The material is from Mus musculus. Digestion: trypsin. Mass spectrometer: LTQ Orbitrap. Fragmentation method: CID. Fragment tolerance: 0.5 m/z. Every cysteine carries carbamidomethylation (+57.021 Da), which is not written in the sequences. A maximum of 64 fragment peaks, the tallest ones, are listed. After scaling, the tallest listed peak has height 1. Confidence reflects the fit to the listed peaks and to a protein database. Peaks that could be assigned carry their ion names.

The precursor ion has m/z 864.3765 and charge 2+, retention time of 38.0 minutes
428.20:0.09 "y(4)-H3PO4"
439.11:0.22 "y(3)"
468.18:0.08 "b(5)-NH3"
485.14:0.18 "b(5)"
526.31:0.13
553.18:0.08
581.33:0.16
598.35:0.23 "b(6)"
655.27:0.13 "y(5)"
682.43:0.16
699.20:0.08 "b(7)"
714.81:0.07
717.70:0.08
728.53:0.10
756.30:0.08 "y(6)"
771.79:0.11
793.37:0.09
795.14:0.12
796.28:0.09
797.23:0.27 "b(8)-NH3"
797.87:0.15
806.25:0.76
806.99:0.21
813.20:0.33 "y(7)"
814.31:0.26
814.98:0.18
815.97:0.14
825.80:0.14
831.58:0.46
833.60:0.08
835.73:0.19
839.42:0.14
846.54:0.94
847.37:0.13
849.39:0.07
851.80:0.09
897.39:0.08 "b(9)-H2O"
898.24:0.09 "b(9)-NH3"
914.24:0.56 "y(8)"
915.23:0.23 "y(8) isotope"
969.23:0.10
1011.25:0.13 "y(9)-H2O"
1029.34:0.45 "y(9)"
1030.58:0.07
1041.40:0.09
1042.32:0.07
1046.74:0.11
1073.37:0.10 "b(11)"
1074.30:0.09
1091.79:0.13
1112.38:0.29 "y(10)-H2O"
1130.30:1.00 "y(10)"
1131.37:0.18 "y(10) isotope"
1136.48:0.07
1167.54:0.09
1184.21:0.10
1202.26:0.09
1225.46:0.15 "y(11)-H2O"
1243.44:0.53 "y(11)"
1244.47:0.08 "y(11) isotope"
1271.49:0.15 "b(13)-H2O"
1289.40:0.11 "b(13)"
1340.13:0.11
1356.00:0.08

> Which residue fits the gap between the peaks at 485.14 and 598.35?
They sit 113.21 apart, and that matches leucine or isoleucine (L/I) (residue mass 113.08).

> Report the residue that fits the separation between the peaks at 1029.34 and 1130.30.
Difference 100.96, in line with threonine (T) (residue mass 101.05).

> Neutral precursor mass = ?
The calculation (m/z − 1.00728) × 2 returns 1726.738 Da.

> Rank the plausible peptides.
ADANLLTDTGTESS[+79.9663]PR (confidence 95%)